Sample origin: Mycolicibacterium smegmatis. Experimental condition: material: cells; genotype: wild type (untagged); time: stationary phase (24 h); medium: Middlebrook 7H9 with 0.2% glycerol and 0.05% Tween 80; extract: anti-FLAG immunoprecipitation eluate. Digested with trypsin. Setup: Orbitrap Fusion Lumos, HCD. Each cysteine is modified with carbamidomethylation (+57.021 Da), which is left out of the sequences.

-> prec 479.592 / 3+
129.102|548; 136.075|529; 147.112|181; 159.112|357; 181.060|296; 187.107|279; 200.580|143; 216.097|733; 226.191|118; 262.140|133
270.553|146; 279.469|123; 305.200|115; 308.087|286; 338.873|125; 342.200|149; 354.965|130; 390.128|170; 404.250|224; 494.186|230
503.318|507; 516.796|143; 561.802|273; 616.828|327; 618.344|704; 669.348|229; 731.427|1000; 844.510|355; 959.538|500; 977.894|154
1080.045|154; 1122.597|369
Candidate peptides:
- VSQYDIIDVKEK (secure)
Modifications: none
Molecular formula: C64H105N15O22
Calculated monoisotopic mass: 1435.7559 Da
Intensity explained: 77%
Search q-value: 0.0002
Species: Mycolicibacterium smegmatis
Neutral mass: 1435.754 Da
Order not fixed by the main ion series: K10-E11
Marked peaks:
129.102|548 "y1-H2O"; 136.075|529 "Imm-Y"; 147.112|181 "y1"; 159.112|357 "a2"; 181.060|296 "unknown"; 187.107|279 "b2"; 200.580|143 "unknown"; 216.097|733 "int. SQ"; 226.191|118 "unknown"; 262.140|133 "unknown"
270.553|146 "unknown"; 279.469|123 "unknown"; 305.200|115 "unknown"; 308.087|286 "unknown"; 338.873|125 "unknown"; 342.200|149 "int. DII"; 354.965|130 "unknown"; 390.128|170 "unknown"; 404.250|224 "y3"; 494.186|230 "int. SQYD"
503.318|507 "y4"; 516.796|143 "unknown"; 561.802|273 "y9++"; 616.828|327 "y10-H2O++"; 618.344|704 "y5"; 669.348|229 "y11++"; 731.427|1000 "y6"; 844.510|355 "y7"; 959.538|500 "y8"; 977.894|154 "unknown"
1080.045|154 "unknown"; 1122.597|369 "y9"